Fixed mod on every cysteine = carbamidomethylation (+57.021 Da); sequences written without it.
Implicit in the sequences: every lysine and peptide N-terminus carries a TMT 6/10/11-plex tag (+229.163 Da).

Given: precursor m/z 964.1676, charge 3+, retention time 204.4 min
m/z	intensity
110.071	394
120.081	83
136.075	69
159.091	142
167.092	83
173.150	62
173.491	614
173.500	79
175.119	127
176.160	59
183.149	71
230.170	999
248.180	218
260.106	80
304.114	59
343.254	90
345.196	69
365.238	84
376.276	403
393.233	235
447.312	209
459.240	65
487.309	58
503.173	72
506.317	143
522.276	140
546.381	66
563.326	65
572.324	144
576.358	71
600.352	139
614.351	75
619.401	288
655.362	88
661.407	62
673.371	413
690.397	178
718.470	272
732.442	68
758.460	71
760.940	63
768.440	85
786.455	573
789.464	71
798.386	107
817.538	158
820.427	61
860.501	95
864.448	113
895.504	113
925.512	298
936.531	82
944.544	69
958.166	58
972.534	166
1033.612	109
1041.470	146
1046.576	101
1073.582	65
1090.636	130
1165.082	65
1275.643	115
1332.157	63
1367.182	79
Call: YEFEQDLSEKLTEQELQFR
Assignment confidence: 0.99
Mods: only the fixed ones | Theoretical neutral mass: 2889.4802 Da | Mass error: +0.3 ppm | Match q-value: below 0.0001 | Measured neutral mass: 2889.481 Da
Ion assignments: 120.081 imm F | 136.075 imm Y | 175.119 y1 | 230.170 intact tag | 365.238 a1 | 393.233 b1 | 522.276 b2 | 563.326 y4 | 760.940 y10++ | 798.386 b4 | 820.427 y6 | 864.448 b10++ | 925.512 y13++ | 958.166 precursor-H2O+++ | 1041.470 b6
Further peaks fit a co-eluting peptide: DNLTLWTSDMQGDDS (2+, m/z 963.93): 459.240 b2 | 572.324 b3 | 673.371 b4 | 786.455 b5 | 972.534 b6 | 1073.582 b7 | 1275.643 b9

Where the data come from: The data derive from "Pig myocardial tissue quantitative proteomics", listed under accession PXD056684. Derived from Sus scrofa domesticus. The sample: strain: Large White; material: myocardial tissue. Digestion of the proteins employed trypsin. Fragment spectra were generated by HCD and measured on Orbitrap Fusion.